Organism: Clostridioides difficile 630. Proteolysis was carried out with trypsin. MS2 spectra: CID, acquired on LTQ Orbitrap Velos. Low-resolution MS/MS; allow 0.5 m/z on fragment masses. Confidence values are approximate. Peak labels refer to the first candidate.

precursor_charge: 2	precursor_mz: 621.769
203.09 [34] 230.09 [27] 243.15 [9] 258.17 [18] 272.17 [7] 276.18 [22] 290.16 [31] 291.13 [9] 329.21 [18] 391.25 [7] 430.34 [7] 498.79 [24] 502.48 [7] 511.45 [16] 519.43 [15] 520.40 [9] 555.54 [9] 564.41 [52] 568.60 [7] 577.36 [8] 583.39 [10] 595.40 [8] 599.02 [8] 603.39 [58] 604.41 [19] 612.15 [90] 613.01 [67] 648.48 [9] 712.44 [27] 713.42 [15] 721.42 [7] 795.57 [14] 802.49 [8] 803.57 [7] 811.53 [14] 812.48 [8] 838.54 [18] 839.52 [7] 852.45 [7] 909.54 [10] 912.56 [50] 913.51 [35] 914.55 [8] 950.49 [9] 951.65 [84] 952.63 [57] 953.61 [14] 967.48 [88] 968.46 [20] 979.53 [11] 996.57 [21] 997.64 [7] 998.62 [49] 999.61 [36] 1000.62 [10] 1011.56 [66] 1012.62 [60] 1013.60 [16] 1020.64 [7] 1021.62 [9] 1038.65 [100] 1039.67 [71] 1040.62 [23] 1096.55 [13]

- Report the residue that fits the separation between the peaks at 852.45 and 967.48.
  The distance between the peaks is 115.03, which fits the residue mass of aspartate (D), 115.03.

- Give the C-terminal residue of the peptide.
  Lysine (K)

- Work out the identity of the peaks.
  y2 +EK at 276.18 | y3 +D at 391.25 | y4 +K at 519.43 | y5 +E at 648.48 | y6 +F at 795.57 | y7 +N at 909.54 | y8 +S at 996.57 | y8(2+) at 498.79 | y9(2+) +M at 564.41 | b5 at 595.40 | b7 +EK at 852.45 | b8 +D at 967.48 | b9 +E at 1096.55 | y2-H2O at 258.17 | y4-NH3 at 502.48 | y8-NH3 at 979.53 | b4-H2O at 430.34 | b5-H2O at 577.36 | b8-NH3 at 950.49 | b8 M+1 at 968.46 | y8 M+1 at 997.64

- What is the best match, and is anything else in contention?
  {"DMSNFEKDEK": "99%"}

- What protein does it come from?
  ABC-type transport system, oligopeptide-family extracellular solute-binding protein (oppA, Q18A51), residues 252 to 261.

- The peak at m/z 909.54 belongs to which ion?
  m/z 909.54 is identified as y7, representing the last 7 residues (NFEKDEK), charge 1+.